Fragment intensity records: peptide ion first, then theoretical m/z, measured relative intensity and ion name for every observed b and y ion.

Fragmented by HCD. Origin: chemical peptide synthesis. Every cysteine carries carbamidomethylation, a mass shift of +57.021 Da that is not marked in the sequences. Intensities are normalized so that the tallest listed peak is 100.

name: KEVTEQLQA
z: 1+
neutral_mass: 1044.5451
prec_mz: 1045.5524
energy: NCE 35
masses: [218.11, 258.14, 331.20, 357.21, 458.26, 459.26, 587.30, 689.35, 715.36, 788.41, 828.45, 956.50]
heights: [27, 41, 19, 77, 25, 7, 84, 5, 94, 3, 100, 39]
assignment: ["y2", "b2", "y3", "b3", "b4", "y4", "b5", "y6", "b6", "y7", "b7", "b8"]

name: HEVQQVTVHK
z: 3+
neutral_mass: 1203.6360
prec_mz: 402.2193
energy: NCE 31
masses: [147.11, 242.65, 247.62, 267.11, 284.17, 311.65, 366.18, 484.29, 494.24, 583.36, 622.29, 711.41]
heights: [19, 6, 25, 55, 77, 7, 68, 100, 68, 35, 39, 8]
assignment: ["y1", "y4++", "b4++", "b2", "y2", "b5++", "b3", "y4", "b4", "y5", "b5", "y6"]

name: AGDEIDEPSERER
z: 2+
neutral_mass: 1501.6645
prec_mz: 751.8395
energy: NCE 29
masses: [129.07, 175.12, 244.09, 304.16, 373.14, 387.20, 451.72, 460.26, 486.22, 509.23, 565.78, 601.25, 630.30, 687.81, 716.32, 730.29, 773.39, 902.43, 1017.46, 1130.54, 1199.52, 1328.56]
heights: [1, 15, 7, 3, 17, 34, 100, 7, 5, 8, 19, 10, 72, 7, 3, 7, 22, 13, 6, 1, 3, 8]
assignment: ["b2", "y1", "b3", "y2", "b4", "y6++", "y7++", "y3", "b5", "y8++", "y9++", "b6", "y10++", "y11++", "y12++", "b7", "y6", "y7", "y8", "y9", "b11", "b12"]

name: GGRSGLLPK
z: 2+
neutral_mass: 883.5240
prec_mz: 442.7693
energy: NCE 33
masses: [147.11, 244.17, 264.65, 271.15, 307.70, 321.19, 357.25, 358.18, 369.72, 414.26, 415.20, 528.29, 614.39, 641.37]
heights: [30, 92, 1, 3, 2, 1, 2, 1, 1, 1, 2, 45, 19, 100]
assignment: ["y1", "y2", "b6++", "b3", "y6++", "b7++", "y3", "b4", "b8++", "y8++", "b5", "b6", "y6", "b7"]

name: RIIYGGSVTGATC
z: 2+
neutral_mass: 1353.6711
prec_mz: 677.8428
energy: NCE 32
masses: [179.05, 270.19, 280.10, 351.13, 374.21, 383.28, 408.15, 423.75, 474.27, 502.78, 509.20, 538.30, 546.34, 588.82, 603.36, 660.38, 747.41, 846.48, 947.53, 972.41, 1004.55, 1075.59, 1176.64]
heights: [100, 4, 100, 5, 3, 15, 4, 2, 8, 3, 9, 2, 10, 6, 3, 4, 23, 30, 27, 1, 29, 50, 20]
assignment: ["y1", "b2", "y2", "y3", "b7++", "b3", "y4", "b8++", "b9++", "b10++", "y5", "b11++", "b4", "b12++", "b5", "b6", "b7", "b8", "b9", "y10", "b10", "b11", "b12"]

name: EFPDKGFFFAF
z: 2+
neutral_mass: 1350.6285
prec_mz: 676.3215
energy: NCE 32
masses: [166.09, 237.12, 277.12, 384.19, 538.27, 617.29, 674.31, 821.38, 863.45, 968.45, 978.47, 1075.52, 1115.52, 1186.56]
heights: [100, 50, 18, 4, 9, 3, 6, 10, 6, 14, 5, 42, 3, 3]
assignment: ["y1", "y2", "b2", "y3", "y9++", "b5", "b6", "b7", "y7", "b8", "y8", "y9", "b9", "b10"]

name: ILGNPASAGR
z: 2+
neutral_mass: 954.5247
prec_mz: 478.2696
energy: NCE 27
masses: [175.12, 227.18, 232.14, 279.65, 284.20, 303.18, 336.67, 365.19, 390.21, 398.24, 421.73, 461.25, 495.29, 558.30, 566.33, 672.34, 729.36, 842.45]
heights: [1, 36, 2, 18, 7, 3, 4, 1, 6, 12, 6, 5, 1, 79, 1, 8, 100, 15]
assignment: ["y1", "b2", "y2", "y6++", "b3", "y3", "y7++", "y8++", "y4", "b4", "y9++", "y5", "b5", "y6", "b6", "y7", "y8", "y9"]

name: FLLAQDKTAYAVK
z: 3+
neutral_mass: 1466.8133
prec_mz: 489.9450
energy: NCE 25
masses: [147.11, 159.11, 246.18, 261.16, 317.22, 374.24, 512.28, 547.80, 604.34, 652.37, 660.88, 780.46, 895.49, 1023.55]
heights: [4, 1, 1, 17, 1, 1, 5, 16, 100, 2, 22, 1, 1, 1]
assignment: ["y1", "y3++", "y2", "b2", "y3", "b3", "y9++", "y10++", "y11++", "y6", "y12++", "y7", "y8", "y9"]

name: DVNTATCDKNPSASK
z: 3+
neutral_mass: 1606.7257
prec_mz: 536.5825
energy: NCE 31
masses: [147.11, 215.10, 234.14, 489.27, 503.73, 554.26, 589.78, 603.31, 640.30, 697.32, 846.43, 1107.51]
heights: [14, 27, 22, 25, 14, 36, 40, 20, 46, 100, 17, 25]
assignment: ["y1", "b2", "y2", "y5", "y9++", "y10++", "y11++", "y6", "y12++", "y13++", "y8", "y10"]

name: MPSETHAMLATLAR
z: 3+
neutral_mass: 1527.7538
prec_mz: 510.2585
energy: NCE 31
masses: [175.12, 229.10, 246.16, 316.13, 342.14, 359.24, 377.66, 443.18, 460.29, 492.28, 531.32, 535.24, 542.80, 607.32, 644.41, 650.84, 683.28, 699.36, 754.32, 775.45, 846.49, 885.36, 983.55, 1084.59, 1213.64, 1300.67]
heights: [7, 3, 4, 1, 10, 5, 17, 3, 17, 14, 36, 1, 12, 5, 32, 44, 2, 100, 10, 34, 33, 2, 13, 5, 2, 2]
assignment: ["y1", "b2", "y2", "b3", "b6++", "y3", "b7++", "b8++", "y4", "y9++", "y5", "b10++", "y10++", "y11++", "y6", "y12++", "b6", "y13++", "b7", "y7", "y8", "b8", "y9", "y10", "y11", "y12"]